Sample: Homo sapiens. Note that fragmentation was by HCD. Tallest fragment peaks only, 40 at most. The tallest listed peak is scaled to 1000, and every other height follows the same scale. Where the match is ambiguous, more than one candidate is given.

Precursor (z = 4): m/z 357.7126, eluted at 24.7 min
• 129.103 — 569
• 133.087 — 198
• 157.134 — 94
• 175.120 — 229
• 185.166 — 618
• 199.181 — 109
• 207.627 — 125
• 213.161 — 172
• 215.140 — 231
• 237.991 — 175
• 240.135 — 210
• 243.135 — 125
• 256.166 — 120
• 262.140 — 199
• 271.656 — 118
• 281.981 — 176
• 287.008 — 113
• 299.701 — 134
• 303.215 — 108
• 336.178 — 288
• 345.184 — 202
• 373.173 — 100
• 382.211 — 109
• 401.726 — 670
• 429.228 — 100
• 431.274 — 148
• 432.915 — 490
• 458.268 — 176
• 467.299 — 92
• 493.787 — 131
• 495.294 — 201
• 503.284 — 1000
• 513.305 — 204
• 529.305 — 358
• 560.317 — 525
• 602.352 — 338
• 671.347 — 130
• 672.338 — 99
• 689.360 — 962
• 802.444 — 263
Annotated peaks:
175.120	y1
303.215	y2
431.274	y3
560.317	y4
689.360	y5
345.184	y5++
802.444	y6
401.726	y6++
458.268	y7++
493.787	y8++
529.305	y9++
243.135	b2
513.305	b5
207.627	y3-NH3++
271.656	y4-H2O++
671.347	y5-H2O
672.338	y5-NH3
336.178	y5-H2O++
495.294	b5-H2O
215.140	a2
256.166	int. AAI
Proposed peptides:
  (+42.01)-TVKAAIIEEQKR	confident
Modifications: acetylation on the N-terminus; Elemental formula: C62H110N18O20; Precursor mass error: +4.8 ppm; Cleavages seen: 10 of 11; From protein: Coiled-coil domain-containing protein 91 (CCDC91, Q7Z6B0); Residues: 369-380; Residues whose order the peaks leave open: T1-V2